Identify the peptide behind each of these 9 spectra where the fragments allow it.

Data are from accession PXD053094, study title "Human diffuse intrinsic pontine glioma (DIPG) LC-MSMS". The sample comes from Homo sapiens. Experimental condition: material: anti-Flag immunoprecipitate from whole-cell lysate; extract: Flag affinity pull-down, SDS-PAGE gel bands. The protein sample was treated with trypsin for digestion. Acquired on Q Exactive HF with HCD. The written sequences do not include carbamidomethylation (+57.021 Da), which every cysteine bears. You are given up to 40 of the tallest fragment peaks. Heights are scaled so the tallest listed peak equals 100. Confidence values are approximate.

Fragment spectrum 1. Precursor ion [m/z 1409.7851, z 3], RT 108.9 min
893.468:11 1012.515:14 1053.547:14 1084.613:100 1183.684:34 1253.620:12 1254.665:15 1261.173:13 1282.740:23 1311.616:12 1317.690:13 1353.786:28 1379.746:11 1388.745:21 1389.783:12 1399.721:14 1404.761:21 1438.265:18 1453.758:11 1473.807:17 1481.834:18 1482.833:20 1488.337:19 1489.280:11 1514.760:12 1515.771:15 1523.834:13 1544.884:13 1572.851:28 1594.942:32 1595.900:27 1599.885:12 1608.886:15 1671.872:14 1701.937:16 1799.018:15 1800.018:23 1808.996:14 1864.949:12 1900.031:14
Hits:
- ILEKENVADQIAFQAAGGLTALEHILQAVVPATNVNTVLR, 60%
Marked peaks: 1012.515 b9; 1084.613 y10; 1183.684 y11; 1282.740 y12; 1353.786 y13; 1453.758 b13-H2O; 1481.834 y14; 1482.833 y14 iso1; 1594.942 y15; 1599.885 y31-NH3^2

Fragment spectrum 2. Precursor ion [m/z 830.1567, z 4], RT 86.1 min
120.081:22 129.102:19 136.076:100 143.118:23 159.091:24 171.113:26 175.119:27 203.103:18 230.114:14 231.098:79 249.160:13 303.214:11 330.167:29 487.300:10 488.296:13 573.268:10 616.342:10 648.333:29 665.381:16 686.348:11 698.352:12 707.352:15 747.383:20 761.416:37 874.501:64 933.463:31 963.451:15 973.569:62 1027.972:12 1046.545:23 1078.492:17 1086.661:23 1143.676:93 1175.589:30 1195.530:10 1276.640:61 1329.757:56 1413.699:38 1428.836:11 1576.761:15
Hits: no reliable match

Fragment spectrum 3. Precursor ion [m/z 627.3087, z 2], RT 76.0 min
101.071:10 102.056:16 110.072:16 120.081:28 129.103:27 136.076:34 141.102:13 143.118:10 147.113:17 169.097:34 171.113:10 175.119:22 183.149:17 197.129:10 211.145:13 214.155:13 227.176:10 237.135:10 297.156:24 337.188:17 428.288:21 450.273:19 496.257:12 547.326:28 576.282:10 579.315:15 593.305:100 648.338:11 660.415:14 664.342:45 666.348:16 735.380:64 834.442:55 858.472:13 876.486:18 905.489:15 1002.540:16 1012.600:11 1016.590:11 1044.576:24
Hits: not identified

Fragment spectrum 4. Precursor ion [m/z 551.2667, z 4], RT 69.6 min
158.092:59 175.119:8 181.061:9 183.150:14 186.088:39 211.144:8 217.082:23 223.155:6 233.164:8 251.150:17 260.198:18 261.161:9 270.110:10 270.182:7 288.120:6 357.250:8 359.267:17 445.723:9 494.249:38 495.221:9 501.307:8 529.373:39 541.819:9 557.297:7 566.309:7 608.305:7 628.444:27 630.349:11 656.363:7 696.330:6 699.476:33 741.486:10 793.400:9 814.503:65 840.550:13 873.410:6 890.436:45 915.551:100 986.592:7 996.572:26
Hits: no reliable match

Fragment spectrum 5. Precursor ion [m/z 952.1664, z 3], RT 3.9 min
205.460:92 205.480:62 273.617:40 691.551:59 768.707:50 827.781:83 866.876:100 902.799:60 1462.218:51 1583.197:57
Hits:
- NSGSAEAAERFTRISQAYVVLGSATLR, 55%
Marked peaks: -

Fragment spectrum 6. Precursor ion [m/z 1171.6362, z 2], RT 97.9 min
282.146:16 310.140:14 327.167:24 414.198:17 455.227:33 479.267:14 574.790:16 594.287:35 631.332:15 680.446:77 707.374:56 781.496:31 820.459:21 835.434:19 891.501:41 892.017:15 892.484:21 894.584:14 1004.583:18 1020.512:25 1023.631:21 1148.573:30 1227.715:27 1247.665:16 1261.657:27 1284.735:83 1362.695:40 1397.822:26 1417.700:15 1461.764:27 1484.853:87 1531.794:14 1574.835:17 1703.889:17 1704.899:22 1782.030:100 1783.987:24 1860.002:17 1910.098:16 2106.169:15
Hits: no confident match

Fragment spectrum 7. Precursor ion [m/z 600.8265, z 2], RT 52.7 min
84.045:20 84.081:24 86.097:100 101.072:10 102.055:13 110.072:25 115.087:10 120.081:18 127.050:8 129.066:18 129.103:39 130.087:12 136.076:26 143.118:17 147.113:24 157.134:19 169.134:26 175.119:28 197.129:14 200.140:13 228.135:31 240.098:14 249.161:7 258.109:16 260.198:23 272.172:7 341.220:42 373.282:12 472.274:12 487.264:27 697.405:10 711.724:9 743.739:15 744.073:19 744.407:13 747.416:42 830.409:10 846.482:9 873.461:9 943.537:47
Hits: not identified

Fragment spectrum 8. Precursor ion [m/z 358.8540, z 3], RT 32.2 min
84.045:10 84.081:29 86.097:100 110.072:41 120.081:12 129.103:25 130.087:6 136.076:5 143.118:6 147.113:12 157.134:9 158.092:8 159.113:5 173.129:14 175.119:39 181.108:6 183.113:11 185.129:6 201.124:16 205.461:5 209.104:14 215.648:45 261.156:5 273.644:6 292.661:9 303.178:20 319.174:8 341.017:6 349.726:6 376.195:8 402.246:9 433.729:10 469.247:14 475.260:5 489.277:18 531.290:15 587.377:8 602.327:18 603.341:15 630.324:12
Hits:
- HASFSDVRR, 60%
Marked peaks: 110.072 immonium H; 120.081 immonium F; 158.092 y1-NH3; 175.119 y1; 181.108 a2; 209.104 b2; 215.648 y3^2; 433.729 y7^2; 469.247 y8^2

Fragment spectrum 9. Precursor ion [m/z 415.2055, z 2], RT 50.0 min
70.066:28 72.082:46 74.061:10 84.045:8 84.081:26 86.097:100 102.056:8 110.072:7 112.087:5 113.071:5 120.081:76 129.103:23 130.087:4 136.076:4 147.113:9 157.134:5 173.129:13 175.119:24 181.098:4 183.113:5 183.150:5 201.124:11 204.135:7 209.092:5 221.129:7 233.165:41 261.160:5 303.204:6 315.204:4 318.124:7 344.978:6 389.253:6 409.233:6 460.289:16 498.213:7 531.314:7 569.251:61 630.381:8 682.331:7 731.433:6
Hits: not identified